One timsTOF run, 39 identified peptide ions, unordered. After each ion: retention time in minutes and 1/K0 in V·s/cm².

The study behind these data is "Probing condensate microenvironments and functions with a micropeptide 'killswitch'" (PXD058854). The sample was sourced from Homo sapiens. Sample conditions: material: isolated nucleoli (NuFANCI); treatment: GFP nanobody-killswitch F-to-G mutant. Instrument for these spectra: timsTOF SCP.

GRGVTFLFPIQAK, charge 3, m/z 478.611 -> 1/K0 0.787, RT 44.0 min
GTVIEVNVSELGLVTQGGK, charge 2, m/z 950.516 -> 1/K0 1.147, RT 49.0 min
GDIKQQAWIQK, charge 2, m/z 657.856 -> 1/K0 0.939, RT 20.7 min
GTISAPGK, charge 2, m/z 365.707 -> 1/K0 0.686, RT 12.3 min
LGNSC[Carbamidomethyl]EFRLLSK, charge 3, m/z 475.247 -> 1/K0 0.768, RT 31.3 min
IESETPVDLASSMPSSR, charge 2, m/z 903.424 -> 1/K0 1.094, RT 35.2 min
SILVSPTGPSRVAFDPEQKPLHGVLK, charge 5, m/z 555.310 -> 1/K0 0.824, RT 38.6 min
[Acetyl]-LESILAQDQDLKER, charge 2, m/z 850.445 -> 1/K0 1.152, RT 28.1 min
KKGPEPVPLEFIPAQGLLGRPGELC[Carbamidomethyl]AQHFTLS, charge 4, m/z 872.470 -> 1/K0 0.920, RT 53.1 min
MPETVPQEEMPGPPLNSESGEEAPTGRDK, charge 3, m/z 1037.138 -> 1/K0 1.033, RT 33.4 min
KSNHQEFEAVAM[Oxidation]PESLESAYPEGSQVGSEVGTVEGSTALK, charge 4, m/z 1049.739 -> 1/K0 0.989, RT 43.6 min
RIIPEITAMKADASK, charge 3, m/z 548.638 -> 1/K0 0.840, RT 29.2 min
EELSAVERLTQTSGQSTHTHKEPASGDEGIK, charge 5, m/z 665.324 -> 1/K0 0.954, RT 26.2 min
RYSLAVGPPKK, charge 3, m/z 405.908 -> 1/K0 0.700, RT 18.0 min
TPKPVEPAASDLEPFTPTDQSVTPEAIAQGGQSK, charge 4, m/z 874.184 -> 1/K0 1.060, RT 41.3 min
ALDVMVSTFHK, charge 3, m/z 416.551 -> 1/K0 0.749, RT 33.1 min
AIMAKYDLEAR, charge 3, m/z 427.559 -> 1/K0 0.761, RT 25.3 min
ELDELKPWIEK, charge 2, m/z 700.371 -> 1/K0 0.997, RT 38.3 min
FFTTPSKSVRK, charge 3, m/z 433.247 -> 1/K0 0.733, RT 15.9 min
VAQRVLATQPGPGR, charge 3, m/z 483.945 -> 1/K0 0.791, RT 16.4 min
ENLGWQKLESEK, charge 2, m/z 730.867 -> 1/K0 0.982, RT 27.0 min
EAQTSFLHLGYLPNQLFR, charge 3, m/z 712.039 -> 1/K0 0.864, RT 53.9 min
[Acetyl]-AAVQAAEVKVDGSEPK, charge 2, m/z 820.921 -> 1/K0 1.142, RT 29.6 min
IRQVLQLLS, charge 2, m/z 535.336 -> 1/K0 0.848, RT 41.9 min
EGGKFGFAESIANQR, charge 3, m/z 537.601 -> 1/K0 0.803, RT 30.1 min
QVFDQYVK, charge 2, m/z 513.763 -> 1/K0 0.846, RT 26.2 min
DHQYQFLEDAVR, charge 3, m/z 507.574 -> 1/K0 0.769, RT 35.1 min
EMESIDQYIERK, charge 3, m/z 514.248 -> 1/K0 0.791, RT 31.7 min
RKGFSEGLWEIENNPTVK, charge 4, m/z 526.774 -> 1/K0 0.809, RT 35.0 min
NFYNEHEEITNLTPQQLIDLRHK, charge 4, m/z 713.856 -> 1/K0 0.897, RT 41.3 min
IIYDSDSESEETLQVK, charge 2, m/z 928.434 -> 1/K0 1.090, RT 29.8 min
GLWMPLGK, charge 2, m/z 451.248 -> 1/K0 0.774, RT 42.1 min
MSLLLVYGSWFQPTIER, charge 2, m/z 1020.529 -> 1/K0 1.290, RT 62.4 min
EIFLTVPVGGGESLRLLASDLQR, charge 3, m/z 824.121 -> 1/K0 1.086, RT 58.6 min
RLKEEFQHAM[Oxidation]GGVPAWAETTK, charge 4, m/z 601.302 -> 1/K0 0.833, RT 34.0 min
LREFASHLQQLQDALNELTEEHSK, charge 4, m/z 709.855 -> 1/K0 0.961, RT 49.9 min
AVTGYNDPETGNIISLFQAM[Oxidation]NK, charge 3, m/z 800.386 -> 1/K0 1.033, RT 50.3 min
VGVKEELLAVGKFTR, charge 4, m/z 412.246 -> 1/K0 0.782, RT 37.3 min
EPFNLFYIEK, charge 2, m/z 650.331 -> 1/K0 0.929, RT 48.6 min